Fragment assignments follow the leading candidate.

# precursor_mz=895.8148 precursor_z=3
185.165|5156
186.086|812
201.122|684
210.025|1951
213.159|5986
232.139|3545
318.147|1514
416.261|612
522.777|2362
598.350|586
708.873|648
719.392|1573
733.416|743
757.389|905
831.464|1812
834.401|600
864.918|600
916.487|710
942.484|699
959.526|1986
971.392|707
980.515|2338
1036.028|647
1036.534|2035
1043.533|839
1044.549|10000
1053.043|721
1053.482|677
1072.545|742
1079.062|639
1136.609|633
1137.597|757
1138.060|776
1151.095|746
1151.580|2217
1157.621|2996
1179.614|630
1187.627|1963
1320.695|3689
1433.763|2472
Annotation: y2 = 232.139, y6 = 719.392, y7 = 834.401, y9 = 1044.549, y9++ = 522.777, y10 = 1157.621, y11 = 1320.695, y12 = 1433.763, y17++ = 980.515, y21++ = 1187.627, b2 = 213.159, b6 = 598.350, y12-NH3++ = 708.873, y18-NH3++ = 1036.028, a2 = 185.165, GQ internal = 186.086, VT internal = 201.122
Leading candidate: VLVTGQQGQNNLLYLPLDKMIDGR, 0.90
Modifications: none; Theoretical neutral mass: 2684.4320 Da; Matched intensity: 66%; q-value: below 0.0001; Measured neutral mass: 2684.423 Da

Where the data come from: Sample origin: Pseudomonas aeruginosa PAO1. Experimental condition: strain: PAO1; material: cell lysate; medium: iron-starvation medium. Peptides were generated by digestion with trypsin. Measurements were performed with Q Exactive as the instrument.